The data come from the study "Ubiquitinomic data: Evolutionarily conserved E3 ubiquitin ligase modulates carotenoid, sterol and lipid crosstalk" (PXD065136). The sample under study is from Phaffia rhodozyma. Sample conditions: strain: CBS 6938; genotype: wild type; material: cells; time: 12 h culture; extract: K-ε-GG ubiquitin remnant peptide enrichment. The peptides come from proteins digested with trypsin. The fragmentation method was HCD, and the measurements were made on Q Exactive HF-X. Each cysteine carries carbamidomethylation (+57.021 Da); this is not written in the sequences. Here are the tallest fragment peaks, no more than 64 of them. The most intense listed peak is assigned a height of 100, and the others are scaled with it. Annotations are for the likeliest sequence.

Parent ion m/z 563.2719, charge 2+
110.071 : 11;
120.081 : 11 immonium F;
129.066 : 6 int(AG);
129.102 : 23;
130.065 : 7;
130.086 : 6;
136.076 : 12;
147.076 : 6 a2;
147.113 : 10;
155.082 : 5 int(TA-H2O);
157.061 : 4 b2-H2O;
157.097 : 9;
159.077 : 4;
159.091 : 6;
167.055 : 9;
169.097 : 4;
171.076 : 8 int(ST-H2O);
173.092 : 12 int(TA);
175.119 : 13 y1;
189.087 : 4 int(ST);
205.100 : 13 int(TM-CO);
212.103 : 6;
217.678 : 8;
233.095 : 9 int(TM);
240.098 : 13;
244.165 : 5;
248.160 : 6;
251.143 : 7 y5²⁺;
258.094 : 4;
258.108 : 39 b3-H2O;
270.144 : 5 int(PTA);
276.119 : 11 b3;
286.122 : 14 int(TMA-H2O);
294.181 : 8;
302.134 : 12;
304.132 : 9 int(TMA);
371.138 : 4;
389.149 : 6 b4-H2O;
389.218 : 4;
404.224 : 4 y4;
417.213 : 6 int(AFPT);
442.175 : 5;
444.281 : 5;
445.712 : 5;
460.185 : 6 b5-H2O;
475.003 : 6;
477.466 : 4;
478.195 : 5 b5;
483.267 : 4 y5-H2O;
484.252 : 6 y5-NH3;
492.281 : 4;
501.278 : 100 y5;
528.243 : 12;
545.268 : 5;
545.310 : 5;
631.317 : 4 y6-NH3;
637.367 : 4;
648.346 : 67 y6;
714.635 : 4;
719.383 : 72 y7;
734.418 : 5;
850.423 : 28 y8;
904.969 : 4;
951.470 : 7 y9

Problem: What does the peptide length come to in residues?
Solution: 11 amino acid residues.

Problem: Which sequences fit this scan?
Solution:
- SSTMAFPTAGR (0.99)

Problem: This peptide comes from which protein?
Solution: Uncharacterized protein (A0A0F7SF53), residues 219 to 229.

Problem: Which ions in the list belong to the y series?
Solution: y1, y4, y5, y6, y7, y8 and y9.

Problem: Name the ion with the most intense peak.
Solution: The ion at m/z 501.278 is y5, corresponding to the last 5 residues (PTAGR), charge 1+.